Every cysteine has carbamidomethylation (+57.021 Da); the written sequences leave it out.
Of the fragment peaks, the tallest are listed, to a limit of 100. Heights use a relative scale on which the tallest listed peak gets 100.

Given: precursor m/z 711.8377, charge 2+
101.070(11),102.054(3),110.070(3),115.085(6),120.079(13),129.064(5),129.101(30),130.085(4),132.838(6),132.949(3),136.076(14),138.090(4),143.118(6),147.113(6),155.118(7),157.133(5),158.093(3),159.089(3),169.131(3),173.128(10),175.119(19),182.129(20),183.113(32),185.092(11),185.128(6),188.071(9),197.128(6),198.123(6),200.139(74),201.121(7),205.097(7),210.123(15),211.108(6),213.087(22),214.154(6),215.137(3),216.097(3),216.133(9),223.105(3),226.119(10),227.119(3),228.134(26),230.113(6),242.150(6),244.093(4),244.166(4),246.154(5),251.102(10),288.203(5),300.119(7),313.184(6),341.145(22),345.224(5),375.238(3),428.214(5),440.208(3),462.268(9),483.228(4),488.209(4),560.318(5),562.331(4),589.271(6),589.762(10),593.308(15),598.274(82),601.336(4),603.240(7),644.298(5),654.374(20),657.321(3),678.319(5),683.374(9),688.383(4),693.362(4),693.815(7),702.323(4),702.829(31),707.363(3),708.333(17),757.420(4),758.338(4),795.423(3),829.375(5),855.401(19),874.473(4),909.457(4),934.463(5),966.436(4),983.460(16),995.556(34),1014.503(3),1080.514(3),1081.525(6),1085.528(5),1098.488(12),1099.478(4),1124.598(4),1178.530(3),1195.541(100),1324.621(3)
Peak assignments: 175.119 is y1 +R, 288.203 is y2 +L, 375.238 is y3 +S, 462.268 is y4 +S, 593.308 is y5 +M, 708.333 is y6 +D, 855.401 is y7 +F, 983.460 is y8 +Q, 1098.488 is y9 +D, 1195.541 is y10 +P, 598.274 is y10^2, 228.134 is b2 +QV, 158.093 is y1-NH3, 966.436 is y8-NH3, 483.228 is y8-H2O^2, 589.271 is y10-H2O^2, 589.762 is y10-NH3^2, 210.123 is b2-H2O, 211.108 is b2-NH3, 101.070 is a1, 200.139 is a2, 702.829 is prec-H2O^2, 173.128 is int SL-CO, 183.113 is int SL-H2O, 185.092 is int PD-CO, 197.128 is int VP, 201.121 is int SL, 213.087 is int PD, 216.097 is int DQ-CO, 244.093 is int DQ, 341.145 is int PDQ, 603.240 is int PDQFD, 120.079 is imm(F)
Match: QVPDQFDMSSLR
Confidence: 99%
Close rivals: n/a
Molecular formula: C60H95N17O21S; Monoisotopic mass: 1421.6609 Da; Error: -0.0 ppm; Explained intensity: 60%; Bond coverage: 10 of 11; Precursor neutral mass: 1421.661 Da; Residues the ladder does not order: Q1-V2

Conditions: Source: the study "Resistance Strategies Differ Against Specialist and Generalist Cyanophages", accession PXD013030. Conditions of this sample: organism: Synechococcus; treatment: cyanophage infection. The proteins had been digested by trypsin. Tandem mass spectra were obtained on Q Exactive by means of HCD fragmentation.